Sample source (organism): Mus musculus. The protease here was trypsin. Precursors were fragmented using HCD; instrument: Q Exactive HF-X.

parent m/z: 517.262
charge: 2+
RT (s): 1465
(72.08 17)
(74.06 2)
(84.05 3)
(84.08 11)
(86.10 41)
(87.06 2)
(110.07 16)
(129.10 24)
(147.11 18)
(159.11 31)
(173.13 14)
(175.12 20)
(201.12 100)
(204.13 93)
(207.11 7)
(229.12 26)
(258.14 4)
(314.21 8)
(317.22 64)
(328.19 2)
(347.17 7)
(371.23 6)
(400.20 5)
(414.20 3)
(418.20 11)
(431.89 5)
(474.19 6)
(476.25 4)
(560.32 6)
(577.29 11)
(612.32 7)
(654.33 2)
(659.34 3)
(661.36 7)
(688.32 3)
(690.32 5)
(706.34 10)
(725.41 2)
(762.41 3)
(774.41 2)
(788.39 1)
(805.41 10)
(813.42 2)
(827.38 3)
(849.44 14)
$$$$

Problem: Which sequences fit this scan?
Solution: DIVETSNQK
Confidence: confident

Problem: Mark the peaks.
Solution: 147.11 = y1, 476.25 = y4, 577.29 = y5, 706.34 = y6, 805.41 = y7, 229.12 = b2, 328.19 = b3, 129.10 = y1-H2O, 258.14 = y2-NH3, 688.32 = y6-H2O, 788.39 = y7-NH3, 201.12 = a2, 72.08 = imm(V), 74.06 = imm(T), 84.05 = imm(E-H2O), 84.08 = imm(K-NH3), 86.10 = imm(L/I), 87.06 = imm(N)
Likely co-fragmented peptide: SFSRPDHLNSHVR [z=3] - 175.12 = y1, 612.32 = y5, 690.32 = b6, 725.41 = y6, 827.38 = b7